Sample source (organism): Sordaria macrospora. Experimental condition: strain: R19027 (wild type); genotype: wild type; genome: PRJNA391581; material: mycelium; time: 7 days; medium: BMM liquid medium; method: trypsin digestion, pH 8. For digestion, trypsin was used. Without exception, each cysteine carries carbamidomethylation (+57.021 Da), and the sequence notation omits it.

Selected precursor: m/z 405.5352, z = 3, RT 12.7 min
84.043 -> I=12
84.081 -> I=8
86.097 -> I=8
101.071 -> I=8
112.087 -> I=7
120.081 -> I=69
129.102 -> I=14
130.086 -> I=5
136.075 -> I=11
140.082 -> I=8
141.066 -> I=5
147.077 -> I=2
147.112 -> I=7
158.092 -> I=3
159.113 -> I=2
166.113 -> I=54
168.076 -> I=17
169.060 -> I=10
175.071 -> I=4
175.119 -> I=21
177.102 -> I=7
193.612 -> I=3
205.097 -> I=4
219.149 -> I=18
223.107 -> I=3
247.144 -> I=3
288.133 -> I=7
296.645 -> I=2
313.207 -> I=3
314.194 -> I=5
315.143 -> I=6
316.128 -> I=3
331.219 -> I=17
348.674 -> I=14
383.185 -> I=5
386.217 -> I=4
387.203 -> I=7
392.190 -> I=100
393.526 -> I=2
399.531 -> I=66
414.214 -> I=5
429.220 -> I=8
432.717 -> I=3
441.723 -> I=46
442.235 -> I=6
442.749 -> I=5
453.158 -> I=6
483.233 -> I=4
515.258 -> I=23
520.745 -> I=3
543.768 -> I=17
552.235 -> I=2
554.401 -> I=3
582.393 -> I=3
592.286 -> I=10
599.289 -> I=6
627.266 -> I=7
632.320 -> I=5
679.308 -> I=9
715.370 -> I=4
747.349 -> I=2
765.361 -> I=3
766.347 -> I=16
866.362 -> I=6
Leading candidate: QGFVSSYDRR, confident
Formula: C52H79N17O17
Mass error: -0.2 ppm
Backbone bonds with an ion: 7 of 9
Taxon: Sordaria macrospora
Precursor neutral mass: 1213.584 Da
Order not shown by the fragments: S6-D8
What each peak is: y6++ (392.190), imm(F) (120.081), parent-H2O+++ (399.531), y2++ (166.113), y7++ (441.723), y8++ (515.258), y1 (175.119), int FV-CO (219.149), y2 (331.219), b2-H2O (168.076), y9++ (543.768), y6-NH3 (766.347), y5++ (348.674), imm(Q-NH3) (84.043), imm(Y) (136.075), y4-NH3 (592.286), b2-NH3 (169.060), y5-NH3 (679.308), a1 (101.071), y3-NH3 (429.220), imm(R-NH3) (112.087), int GF-CO (177.102), b3-H2O (315.143), int SSYD (453.158), b8-H2O (866.362), y6-H2O++ (383.185), b4-H2O (414.214), y2-NH3 (314.194), int SS (175.071), int GF (205.097), y7-H2O++ (432.717), y6-H2O (765.361), y2-H2O (313.207), b9++ (520.745), b3-NH3 (316.128), int FV (247.144), a2 (158.092), y4-NH3++ (296.645), int SS-CO (147.077)